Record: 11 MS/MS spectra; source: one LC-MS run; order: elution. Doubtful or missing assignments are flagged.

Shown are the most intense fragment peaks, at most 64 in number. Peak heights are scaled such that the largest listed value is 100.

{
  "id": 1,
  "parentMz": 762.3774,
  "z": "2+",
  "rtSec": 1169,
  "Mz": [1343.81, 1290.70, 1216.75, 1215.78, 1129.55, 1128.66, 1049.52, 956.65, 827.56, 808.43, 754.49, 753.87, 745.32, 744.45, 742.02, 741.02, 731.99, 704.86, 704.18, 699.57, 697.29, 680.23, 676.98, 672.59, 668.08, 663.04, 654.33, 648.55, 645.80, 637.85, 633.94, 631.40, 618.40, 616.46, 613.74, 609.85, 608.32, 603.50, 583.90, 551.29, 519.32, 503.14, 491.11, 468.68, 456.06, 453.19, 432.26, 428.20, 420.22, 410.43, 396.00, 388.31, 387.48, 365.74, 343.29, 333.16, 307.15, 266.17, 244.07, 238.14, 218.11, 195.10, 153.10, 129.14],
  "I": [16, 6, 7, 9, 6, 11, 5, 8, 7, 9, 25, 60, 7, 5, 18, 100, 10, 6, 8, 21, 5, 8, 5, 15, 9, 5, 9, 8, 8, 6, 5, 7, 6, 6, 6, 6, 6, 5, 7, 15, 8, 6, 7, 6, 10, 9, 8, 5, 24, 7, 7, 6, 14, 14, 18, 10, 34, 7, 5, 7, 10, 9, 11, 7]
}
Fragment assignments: 218.11: y2 +AK, 333.16: y3 +D, 432.26: y4 +V, 699.57: y7 +PGL, 827.56: y8 +K, 956.65: y9 +E, 1128.66: y11 +GD, 1215.78: y12 +S, 608.32: y12++, 1343.81: y14 +GA, 672.59: y14++, 238.14: b2 +(carb)-HG, 453.19: b5 +ASG, 697.29: b7 +DE, 129.14: y1-H2O, 808.43: b8-NH3, 153.10: a1, 753.87: precursor-H2O++, 1129.55: y11 isotope, 1216.75: y12 isotope
Possible sequences:
1) (carb)-HGASGDEKPGLVDAK - probable
Backbone bonds with an ion: 11 of 14

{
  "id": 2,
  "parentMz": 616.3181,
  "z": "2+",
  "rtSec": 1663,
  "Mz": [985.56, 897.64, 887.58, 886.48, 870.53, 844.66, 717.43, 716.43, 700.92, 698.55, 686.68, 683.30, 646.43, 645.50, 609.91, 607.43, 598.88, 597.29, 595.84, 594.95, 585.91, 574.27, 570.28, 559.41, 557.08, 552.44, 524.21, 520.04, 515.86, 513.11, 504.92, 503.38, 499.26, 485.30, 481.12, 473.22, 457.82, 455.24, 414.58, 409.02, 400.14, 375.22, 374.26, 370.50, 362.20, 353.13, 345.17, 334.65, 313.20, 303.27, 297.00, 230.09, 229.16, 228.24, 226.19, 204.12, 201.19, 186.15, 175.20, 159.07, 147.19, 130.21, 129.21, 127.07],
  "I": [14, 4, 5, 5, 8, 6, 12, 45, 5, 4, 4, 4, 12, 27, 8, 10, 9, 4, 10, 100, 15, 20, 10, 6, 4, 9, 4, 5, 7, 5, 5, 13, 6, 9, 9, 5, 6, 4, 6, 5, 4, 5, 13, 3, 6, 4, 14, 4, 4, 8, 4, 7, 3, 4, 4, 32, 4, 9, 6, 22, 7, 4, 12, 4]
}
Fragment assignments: 147.19: y1 +K, 204.12: y2 +G, 303.27: y3 +V, 374.26: y4 +A, 503.38: y5 +E, 574.27: y6 +A, 645.50: y7 +A, 716.43: y8 +A, 159.07: b2 +TG, 230.09: b3 +A, 345.17: b4 +D, 129.21: y1-H2O, 186.15: y2-H2O, 485.30: y5-H2O, 870.53: y9-NH3, 985.56: y10-NH3, 499.26: b5-NH3, 570.28: b6-NH3, 607.43: precursor-H2O++, 375.22: y4 isotope, 646.43: y7 isotope, 717.43: y8 isotope
Possible sequences:
1) TGADK(carb)AAAEAVGK - probable
Backbone bonds with an ion: 11 of 12

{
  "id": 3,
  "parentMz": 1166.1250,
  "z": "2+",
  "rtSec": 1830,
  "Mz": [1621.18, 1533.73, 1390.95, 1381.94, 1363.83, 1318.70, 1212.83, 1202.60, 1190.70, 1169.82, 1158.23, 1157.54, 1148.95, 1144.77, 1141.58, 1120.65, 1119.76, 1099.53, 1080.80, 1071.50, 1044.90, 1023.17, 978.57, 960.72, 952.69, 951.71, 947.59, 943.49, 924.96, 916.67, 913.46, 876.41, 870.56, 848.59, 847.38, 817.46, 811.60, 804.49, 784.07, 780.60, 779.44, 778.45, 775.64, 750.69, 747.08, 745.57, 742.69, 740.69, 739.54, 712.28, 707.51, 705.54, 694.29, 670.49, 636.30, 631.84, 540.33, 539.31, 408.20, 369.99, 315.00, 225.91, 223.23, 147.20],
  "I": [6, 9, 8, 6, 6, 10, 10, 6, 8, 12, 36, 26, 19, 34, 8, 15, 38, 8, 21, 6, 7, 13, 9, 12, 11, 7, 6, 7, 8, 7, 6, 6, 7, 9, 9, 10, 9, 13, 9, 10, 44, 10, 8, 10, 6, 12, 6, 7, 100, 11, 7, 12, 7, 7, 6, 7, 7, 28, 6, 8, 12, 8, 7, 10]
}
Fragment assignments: no ion series assigned
Possible sequences: no peptide assigned

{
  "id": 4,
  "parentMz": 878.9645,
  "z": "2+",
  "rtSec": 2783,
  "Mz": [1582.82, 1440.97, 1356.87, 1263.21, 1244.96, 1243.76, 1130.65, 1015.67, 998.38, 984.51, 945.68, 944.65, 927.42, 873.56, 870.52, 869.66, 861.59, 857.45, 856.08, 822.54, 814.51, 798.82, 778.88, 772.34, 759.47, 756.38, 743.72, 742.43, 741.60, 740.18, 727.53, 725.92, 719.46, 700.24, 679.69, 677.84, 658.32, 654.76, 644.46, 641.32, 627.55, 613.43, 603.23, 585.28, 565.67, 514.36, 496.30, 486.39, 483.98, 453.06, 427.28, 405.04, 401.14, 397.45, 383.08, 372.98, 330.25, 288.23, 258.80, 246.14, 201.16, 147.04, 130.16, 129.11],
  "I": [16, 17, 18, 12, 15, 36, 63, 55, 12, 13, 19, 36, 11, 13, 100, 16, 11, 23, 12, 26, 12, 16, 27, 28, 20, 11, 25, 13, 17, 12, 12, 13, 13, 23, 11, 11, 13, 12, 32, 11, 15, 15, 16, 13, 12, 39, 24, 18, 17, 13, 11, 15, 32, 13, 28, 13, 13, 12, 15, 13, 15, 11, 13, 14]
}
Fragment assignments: 246.14: y2 +VK, 644.46: y6, 759.47: y7 +N(deam), 873.56: y8 +N, 944.65: y9 +A, 1015.67: y10 +A, 1130.65: y11 +D, 1243.76: y12 +L, 1356.87: y13 +L, 743.72: y14++ +E, 822.54: y16++ +SA, 201.16: b2 +LS, 401.14: b4 +AE, 514.36: b5 +L, 627.55: b6 +L, 129.11: y1-H2O, 496.30: b5-H2O, 486.39: a5, 945.68: y9 isotope
Possible sequences:
1) LSAELLDAANN(deam)RGNAVK - favoured
2) LSAELLDAAN(deam)NRGNAVK - outside chance
Positional isomers that this scan does not fully resolve.

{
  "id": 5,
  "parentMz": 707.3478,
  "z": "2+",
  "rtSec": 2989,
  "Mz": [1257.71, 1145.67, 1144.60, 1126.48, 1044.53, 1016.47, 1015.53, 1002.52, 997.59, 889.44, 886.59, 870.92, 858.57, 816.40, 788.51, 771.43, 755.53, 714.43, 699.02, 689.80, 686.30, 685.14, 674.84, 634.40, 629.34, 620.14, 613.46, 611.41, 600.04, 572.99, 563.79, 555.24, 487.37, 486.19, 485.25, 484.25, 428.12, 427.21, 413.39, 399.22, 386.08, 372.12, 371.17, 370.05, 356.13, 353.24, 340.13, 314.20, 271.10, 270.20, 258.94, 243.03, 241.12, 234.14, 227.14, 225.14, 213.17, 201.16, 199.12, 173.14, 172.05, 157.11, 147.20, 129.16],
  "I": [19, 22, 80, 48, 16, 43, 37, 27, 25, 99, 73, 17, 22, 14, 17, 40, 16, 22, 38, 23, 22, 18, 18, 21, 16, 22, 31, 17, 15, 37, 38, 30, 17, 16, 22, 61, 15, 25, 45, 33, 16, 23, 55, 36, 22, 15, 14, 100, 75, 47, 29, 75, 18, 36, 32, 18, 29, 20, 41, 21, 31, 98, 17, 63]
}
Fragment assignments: 147.20: y1 +K, 234.14: y2 +S, 484.25: y4 +IH, 613.46: y5 +E, 714.43: y6 +T, 771.43: y7 +G, 886.59: y8 +D, 1015.53: y9 +E, 1144.60: y10 +E, 572.99: y10++, 1257.71: y11 +I, 629.34: y11++, 157.11: b1 +(carb)-L, 270.20: b2 +I, 399.22: b3 +E, 634.40: b11++, 353.24: y3-H2O, 129.16: a1, 371.17: y3 or a3, 485.25: y4 isotope, 1145.67: y10 isotope
Possible sequences:
1) (carb)-LIEEDGTEIHSK - probable
Backbone bonds with an ion: 10 of 11

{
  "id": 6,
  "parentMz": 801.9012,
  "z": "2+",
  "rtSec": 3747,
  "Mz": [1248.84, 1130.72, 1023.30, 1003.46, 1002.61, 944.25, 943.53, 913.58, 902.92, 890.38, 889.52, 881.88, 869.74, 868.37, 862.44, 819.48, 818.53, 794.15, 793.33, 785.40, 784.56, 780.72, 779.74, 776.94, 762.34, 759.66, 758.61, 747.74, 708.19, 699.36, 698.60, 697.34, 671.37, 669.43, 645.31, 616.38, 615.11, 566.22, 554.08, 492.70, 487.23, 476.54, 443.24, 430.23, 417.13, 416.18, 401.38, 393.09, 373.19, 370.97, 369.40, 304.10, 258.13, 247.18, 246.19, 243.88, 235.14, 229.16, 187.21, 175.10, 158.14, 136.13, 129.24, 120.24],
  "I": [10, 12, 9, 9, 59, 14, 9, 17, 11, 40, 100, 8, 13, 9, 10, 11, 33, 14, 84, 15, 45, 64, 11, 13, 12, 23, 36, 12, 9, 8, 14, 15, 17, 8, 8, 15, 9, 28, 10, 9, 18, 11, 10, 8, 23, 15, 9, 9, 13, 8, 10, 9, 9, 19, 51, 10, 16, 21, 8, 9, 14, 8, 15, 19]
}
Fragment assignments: 175.10: y1 +R, 416.18: y4 +AGI, 487.23: y5 +A, 616.38: y6 +E, 818.53: y8 +AM, 889.52: y9 +A, 1002.61: y10 +I, 1130.72: y11 +K, 158.14: b2 +(carb)-GG, 229.16: b3 +A, 697.34: b7-NH3, 793.33: precursor-H2O++, 819.48: y8 isotope, 890.38: y9 isotope, 1003.46: y10 isotope
Possible sequences:
1) (carb)-GGAEDKIAAMEAAGIR - favoured

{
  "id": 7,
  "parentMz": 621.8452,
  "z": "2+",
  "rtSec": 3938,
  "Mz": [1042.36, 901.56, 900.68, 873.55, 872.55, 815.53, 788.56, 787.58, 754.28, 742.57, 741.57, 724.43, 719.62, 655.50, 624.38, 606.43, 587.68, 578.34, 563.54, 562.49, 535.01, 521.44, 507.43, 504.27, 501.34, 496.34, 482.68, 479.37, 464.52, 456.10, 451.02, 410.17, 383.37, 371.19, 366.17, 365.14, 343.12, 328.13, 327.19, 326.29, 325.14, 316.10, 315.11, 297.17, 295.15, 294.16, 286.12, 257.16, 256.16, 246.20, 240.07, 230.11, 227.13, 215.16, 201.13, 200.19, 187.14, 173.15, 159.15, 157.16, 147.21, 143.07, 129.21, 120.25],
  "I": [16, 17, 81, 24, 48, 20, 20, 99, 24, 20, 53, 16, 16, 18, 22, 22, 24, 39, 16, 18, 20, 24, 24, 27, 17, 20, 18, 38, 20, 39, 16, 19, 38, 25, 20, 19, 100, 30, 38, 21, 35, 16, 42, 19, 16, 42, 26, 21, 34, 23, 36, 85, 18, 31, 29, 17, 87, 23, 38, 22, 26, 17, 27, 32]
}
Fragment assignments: 147.21: y1 +K, 246.20: y2 +V, 383.37: y3 +H, 496.34: y4 +I, 624.38: y5 +Q, 787.58: y6 +Y, 900.68: y7 +I, 451.02: y7++, 507.43: y8++ +I, 159.15: b1 +(carb)-D, 230.11: b2 +A, 343.12: b3 +I, 456.10: b4 +I, 129.21: y1-H2O, 325.14: b3-H2O, 315.11: a3, 788.56: y6 isotope, 901.56: y7 isotope
Possible sequences:
1) (carb)-DAIIYQIHVK - probable
Backbone bonds with an ion: 9 of 9

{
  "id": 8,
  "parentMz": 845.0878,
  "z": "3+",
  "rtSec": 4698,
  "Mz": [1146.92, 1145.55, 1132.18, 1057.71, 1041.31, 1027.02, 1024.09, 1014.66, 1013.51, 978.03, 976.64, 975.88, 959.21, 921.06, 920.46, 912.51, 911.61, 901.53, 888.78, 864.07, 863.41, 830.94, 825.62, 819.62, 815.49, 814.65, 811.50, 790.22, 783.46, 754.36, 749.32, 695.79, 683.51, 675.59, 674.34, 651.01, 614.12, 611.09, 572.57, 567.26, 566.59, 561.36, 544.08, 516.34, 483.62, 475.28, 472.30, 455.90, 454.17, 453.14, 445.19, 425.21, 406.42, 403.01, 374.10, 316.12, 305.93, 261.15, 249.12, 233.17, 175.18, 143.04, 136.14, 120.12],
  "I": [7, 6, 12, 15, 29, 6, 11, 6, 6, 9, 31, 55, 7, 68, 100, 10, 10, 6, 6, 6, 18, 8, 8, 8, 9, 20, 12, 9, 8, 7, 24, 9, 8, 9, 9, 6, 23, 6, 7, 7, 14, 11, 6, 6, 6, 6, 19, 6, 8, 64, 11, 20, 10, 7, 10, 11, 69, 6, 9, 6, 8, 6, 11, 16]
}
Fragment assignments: 175.18: y1 +R, 561.36: y5, 674.34: y6 +I, 811.50: y7 +H, 406.42: y7++, 455.90: y8++ +V, 1057.71: y9 +F, 814.65: y15++, 920.46: y17++ +PD, 614.12: y17+++, 1041.31: y19++ +IQ, 249.12: b2 +(fo)-GY, 305.93: b3 +G, 453.14: b4 +F, 911.61: y17-H2O++, 978.03: b18-H2O++, 120.12: Imm-F, 136.14: Imm-Y, 454.17: b4 isotope
Possible sequences:
1) (fo)-GYGFIQPDNGGKDVFVHISAVER - probable
Backbone bonds with an ion: 11 of 22

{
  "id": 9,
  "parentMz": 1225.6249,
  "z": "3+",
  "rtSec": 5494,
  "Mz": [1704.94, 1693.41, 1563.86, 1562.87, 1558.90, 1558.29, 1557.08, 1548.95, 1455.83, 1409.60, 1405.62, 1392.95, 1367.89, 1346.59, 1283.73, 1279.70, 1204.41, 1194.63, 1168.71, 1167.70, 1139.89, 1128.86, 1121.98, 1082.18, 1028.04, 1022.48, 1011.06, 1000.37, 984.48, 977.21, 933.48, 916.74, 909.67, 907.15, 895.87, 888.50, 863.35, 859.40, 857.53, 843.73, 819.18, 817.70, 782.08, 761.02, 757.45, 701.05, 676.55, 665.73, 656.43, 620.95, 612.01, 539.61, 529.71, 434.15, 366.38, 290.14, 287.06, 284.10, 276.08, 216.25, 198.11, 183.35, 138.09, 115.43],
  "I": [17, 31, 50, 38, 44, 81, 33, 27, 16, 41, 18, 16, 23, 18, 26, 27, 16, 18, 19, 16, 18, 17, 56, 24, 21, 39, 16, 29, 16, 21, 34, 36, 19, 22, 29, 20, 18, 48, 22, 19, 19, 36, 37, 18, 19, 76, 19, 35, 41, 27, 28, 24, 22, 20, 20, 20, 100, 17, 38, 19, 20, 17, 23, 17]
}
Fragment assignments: 1279.70: y12, 1562.87: y15 +PDA, 782.08: y15++, 817.70: y16++ +A, 1704.94: y17 +A, 1557.08: y33++, 216.25: b2 +(carb)-TA, 287.06: b3 +A, 434.15: b4 +F, 859.40: b8, 665.73: b14++, 701.05: b15++ +A, 757.45: b16++ +I, 857.53: b18++ +EA, 907.15: b19++ +V, 1283.73: b28++, 198.11: b2-H2O, 888.50: y18++ or y28+++
Possible sequences:
1) (carb)-TAAFKPAEPGSASAAIEAVSAAAPDALGAAYKSEEIAK - uncertain

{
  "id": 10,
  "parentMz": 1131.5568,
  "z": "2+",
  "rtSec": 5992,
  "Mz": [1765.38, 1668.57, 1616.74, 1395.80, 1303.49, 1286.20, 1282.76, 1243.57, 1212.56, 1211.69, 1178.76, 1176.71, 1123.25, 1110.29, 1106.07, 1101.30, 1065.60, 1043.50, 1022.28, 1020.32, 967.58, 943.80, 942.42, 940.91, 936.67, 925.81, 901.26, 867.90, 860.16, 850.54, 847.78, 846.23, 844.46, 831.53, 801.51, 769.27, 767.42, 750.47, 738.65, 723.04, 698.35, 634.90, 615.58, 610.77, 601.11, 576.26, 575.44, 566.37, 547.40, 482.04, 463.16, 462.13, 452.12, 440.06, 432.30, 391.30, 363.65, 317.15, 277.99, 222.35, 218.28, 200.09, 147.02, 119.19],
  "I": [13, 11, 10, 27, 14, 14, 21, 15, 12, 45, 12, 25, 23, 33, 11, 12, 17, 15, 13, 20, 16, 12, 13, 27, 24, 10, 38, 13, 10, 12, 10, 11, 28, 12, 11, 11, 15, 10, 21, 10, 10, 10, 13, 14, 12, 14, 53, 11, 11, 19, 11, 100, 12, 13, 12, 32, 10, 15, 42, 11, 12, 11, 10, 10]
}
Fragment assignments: 147.02: y1 +K, 218.28: y2 +A, 317.15: y3 +V, 432.30: y4 +D, 547.40: y5 +D, 831.53: y8 +GQV, 1211.69: y11 +HDQ, 1282.76: y12 +A, 1395.80: y13 +L, 698.35: y13++, 844.46: y15++ +YE, 901.26: y16++ +L, 936.67: y17++ +A, 277.99: b2 +(carb)-YA, 391.30: b3 +L, 462.13: b4 +A, 575.44: b5 +L, 738.65: b6 +Y, 1616.74: b14, 200.09: y2-H2O, 463.16: b4 isotope, 576.26: b5 isotope, 1212.56: y11 isotope
Possible sequences:
1) (carb)-YALALYELAHDQGQVDDVAK - probable
Backbone bonds with an ion: 15 of 19

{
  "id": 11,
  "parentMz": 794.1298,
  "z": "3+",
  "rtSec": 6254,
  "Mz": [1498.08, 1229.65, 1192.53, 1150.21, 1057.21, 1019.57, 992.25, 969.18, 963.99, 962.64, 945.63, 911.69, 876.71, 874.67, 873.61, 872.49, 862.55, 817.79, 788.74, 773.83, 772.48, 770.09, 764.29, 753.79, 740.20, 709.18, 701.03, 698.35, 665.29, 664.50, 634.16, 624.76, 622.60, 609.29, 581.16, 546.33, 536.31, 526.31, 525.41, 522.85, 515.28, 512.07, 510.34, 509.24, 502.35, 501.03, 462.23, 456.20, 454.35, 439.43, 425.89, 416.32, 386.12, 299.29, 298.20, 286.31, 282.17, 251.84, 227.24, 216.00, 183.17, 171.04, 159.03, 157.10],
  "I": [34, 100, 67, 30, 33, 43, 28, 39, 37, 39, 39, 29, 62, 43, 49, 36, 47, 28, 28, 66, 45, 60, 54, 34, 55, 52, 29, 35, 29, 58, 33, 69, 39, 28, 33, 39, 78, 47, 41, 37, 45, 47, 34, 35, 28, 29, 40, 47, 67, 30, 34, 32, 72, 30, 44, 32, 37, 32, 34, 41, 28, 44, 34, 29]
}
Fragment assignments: 462.23: y4, 664.50: y6 +TT, 862.55: y8 +VV, 1192.53: y11 +TND, 963.99: y18++, 157.10: b1 +(carb)-L, 454.35: b4 +IAL, 962.64: b9, 701.03: y13-H2O++
Possible sequences:
1) (carb)-LIALGIKPLIITNDVVTTEDAK - outside chance
2) LIALGIK(carb)PLIITNDVVTTEDAK - outside chance
Positional isomers that this scan does not fully resolve.

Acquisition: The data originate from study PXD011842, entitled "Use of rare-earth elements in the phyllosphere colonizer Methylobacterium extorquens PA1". The biological source of the sample is Methylorubrum extorquens PA1. The sample: strain: PA1; material: bacterial cells. The digestion used trypsin. Mass spectrometer Orbitrap Fusion, fragmentation HCD. Fragment m/z values are accurate only to about 0.5.